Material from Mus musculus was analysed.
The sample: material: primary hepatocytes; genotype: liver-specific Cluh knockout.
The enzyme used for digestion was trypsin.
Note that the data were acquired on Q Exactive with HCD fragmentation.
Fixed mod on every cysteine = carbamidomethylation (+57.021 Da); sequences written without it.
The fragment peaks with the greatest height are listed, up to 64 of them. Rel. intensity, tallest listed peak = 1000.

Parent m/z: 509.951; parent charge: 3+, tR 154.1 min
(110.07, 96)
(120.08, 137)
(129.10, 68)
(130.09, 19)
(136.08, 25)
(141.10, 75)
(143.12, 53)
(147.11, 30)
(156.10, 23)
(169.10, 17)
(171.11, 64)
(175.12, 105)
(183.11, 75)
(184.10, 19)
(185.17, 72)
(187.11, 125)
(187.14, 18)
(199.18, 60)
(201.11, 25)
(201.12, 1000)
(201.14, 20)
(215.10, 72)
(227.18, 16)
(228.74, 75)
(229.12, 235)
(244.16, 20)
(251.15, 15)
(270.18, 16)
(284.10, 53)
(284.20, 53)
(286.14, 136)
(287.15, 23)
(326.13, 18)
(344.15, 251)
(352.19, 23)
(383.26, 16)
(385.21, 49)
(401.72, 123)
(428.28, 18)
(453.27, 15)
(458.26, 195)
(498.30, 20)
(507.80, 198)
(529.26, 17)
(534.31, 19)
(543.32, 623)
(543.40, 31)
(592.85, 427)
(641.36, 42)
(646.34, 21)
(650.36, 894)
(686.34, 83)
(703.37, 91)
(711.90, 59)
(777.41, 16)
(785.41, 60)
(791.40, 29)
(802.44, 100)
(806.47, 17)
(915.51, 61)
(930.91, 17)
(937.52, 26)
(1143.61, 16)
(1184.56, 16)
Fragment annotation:
y1+	175.12
y3+	428.28
y5+	646.34
y6+	703.37
y6++	352.19
y7+	802.44
y7++	401.72
y8+	915.51
y8++	458.26
y9++	507.80
y10++	543.32
y11++	592.85
y12++	650.36
b2+	229.12
b3+	344.15
y6-NH3+	686.34
y7-NH3+	785.41
y10-H2O++	534.31
y12-H2O++	641.36
b3-H2O+	326.13
a2+	201.12
int. VA-CO	143.12
int. VA	171.11
int. DV-CO	187.11
int. DV	215.10
int. VAV	270.18
int. AVL	284.20
int. DVA	286.14
int. VAVL	383.26
int. DVAV	385.21
First choice: DLDVAVLVGSMPRR
Confidence: 99%
Modified residues: none
Molecular formula: C65H114N20O20S
Calculated mass: 1526.8239 Da
Bond coverage: 10 of 13
Protein: Malate dehydrogenase, cytoplasmic (Mdh1, P14152)
Species: Mus musculus
Measured neutral mass: 1526.831 Da
Order taken from the database: D1-L2, S10-M11, P12-R13